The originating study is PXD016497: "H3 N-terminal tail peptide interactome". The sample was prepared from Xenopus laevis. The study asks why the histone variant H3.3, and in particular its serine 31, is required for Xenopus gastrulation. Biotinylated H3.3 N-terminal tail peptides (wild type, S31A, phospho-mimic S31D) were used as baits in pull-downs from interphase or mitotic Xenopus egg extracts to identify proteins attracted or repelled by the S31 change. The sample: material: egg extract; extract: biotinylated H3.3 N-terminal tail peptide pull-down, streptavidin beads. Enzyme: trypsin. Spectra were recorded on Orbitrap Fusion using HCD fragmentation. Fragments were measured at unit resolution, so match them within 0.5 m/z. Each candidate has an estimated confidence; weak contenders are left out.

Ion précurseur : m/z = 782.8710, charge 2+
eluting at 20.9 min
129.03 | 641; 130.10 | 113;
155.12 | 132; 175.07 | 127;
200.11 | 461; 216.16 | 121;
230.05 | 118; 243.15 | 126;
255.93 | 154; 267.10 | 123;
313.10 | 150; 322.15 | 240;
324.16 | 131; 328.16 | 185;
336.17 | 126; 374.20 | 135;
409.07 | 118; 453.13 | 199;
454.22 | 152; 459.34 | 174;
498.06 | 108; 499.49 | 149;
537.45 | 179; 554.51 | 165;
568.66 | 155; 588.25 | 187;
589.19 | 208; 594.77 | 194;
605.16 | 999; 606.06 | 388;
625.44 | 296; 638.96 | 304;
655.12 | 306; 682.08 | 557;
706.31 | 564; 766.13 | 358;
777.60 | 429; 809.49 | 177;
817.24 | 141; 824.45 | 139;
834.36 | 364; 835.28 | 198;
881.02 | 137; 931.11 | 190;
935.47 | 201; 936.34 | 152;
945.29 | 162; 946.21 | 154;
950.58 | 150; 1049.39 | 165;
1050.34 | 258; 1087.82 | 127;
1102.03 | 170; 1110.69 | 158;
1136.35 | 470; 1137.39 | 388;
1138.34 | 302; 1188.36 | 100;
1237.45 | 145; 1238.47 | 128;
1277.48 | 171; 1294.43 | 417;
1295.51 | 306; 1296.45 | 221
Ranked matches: {"GAAAGTSNTQTPGEFR": 0.99}
Explained intensity: 47%; Cleavages seen: 12 of 15; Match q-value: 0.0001; Stretches of unproven order: G1-A2, P12-E14
Identified fragments: {"b2": 129.03, "y1": 175.07, "b3": 200.11, "a4": 243.15, "y2": 322.15, "b5": 328.16, "y10^2": 568.66, "y5-NH3": 588.25, "y5": 605.16, "y5 13C": 606.06, "y6": 706.31, "y7": 834.36, "y7 13C": 835.28, "y8": 935.47, "y8 13C": 936.34, "y9": 1049.39, "y10": 1136.35, "y10 13C": 1137.39, "y11": 1237.45, "y11 13C": 1238.47, "y12": 1294.43, "y12 13C": 1295.51}